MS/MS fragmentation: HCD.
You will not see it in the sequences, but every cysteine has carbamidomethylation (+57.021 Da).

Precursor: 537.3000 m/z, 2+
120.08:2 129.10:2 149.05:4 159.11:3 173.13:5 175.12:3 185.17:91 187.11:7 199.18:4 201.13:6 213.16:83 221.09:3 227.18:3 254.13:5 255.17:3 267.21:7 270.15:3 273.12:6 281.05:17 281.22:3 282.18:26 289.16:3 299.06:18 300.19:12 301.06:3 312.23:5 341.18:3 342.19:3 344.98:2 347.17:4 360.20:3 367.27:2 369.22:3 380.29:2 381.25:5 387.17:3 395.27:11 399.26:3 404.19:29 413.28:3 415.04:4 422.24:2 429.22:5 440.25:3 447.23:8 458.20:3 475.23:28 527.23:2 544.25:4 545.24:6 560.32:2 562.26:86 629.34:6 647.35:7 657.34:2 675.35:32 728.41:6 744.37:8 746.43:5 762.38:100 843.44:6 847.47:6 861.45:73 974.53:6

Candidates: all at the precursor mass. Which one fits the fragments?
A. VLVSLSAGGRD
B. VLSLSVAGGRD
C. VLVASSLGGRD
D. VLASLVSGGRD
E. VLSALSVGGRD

Select A (VLVSLSAGGRD). Matched ions (b and y): 11 for A, 8 for B, 7 for C, 5 for D and 6 for E.

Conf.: 90%
Assigned peaks: 762.38 = y8, 185.17 = a2, 562.26 = y6, 213.16 = b2, 861.45 = y9, 675.35 = y7, 404.19 = y4, 475.23 = y5, 282.18 = int. LVS-H2O, 300.19 = int. LVS, 744.37 = y8-H2O, 187.11 = int. VS, 843.44 = y9-H2O, 974.53 = y10, 545.24 = y6-NH3, 201.13 = int. SL, 273.12 = y2-NH3, 312.23 = b3, 381.25 = b4-H2O, 173.13 = int. SL-CO, 347.17 = y3, 544.25 = y6-H2O, 413.28 = int. LVSL, 387.17 = y4-NH3, 458.20 = y5-NH3, 159.11 = int. VS-CO, 399.26 = b4, 342.19 = int. AGGR, 657.34 = y7-H2O